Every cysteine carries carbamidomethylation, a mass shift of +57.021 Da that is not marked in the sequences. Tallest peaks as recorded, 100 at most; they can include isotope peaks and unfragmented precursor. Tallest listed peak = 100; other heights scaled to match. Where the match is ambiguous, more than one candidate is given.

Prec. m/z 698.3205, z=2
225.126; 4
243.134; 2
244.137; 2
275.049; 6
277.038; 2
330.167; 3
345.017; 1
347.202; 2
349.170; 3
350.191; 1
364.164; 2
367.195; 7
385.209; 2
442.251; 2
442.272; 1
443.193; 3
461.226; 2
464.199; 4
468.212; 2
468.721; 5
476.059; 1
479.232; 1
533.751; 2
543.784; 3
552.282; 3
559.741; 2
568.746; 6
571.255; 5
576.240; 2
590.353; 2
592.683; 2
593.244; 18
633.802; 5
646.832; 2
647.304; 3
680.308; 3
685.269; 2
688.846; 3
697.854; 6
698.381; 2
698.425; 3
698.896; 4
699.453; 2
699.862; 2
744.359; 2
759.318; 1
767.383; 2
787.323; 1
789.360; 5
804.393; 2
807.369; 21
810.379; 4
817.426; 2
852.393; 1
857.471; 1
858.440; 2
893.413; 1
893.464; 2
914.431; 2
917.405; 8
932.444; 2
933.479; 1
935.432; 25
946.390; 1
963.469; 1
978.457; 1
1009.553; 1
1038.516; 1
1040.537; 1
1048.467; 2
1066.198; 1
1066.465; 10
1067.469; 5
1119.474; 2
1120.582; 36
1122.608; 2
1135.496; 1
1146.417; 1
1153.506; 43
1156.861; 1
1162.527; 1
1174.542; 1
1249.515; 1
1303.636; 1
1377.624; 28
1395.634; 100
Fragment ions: 349.17: y3 +DSK; 464.20: y4 +D; 593.24: y5 +E; 807.37: y6 +K[+86.0368]; 935.43: y7 +Q; 468.21: y7^2; 1066.47: y8 +M; 1153.51: y9 +S; 633.80: y10^2 +I; 243.13: b2 +EI; 330.17: b3 +S; 932.44: b7; 1249.52: b10 +DDS; 789.36: y6-18; 917.41: y7-18; 1048.47: y8-18; 1135.50: y9-18; 568.75: y9-17^2; 225.13: b2-18; 443.19: b4-18; 571.26: b5-18; 914.43: b7-18; 1395.63: precursor; 1067.47: y8 isotope
Candidate sequences:
1) EISMQK[+86.0368]EDDSK [fairly confident, 90%]
Mods: hydroxyisobutyrylation on K6; Elemental formula: C56H94N14O25S; Mass error: +2.1 ppm; Protein: Desmoplakin (Dsp, E9Q557); Position in protein: 1235-1245; Taxon: Mus musculus

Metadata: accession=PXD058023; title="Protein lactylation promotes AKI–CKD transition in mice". Organism(s): Mus musculus. The protease used was trypsin. Acquisition was done on timsTOF Pro. Multiply charged fragments may be listed at their singly charged m/z, since the data were charge-deconvoluted.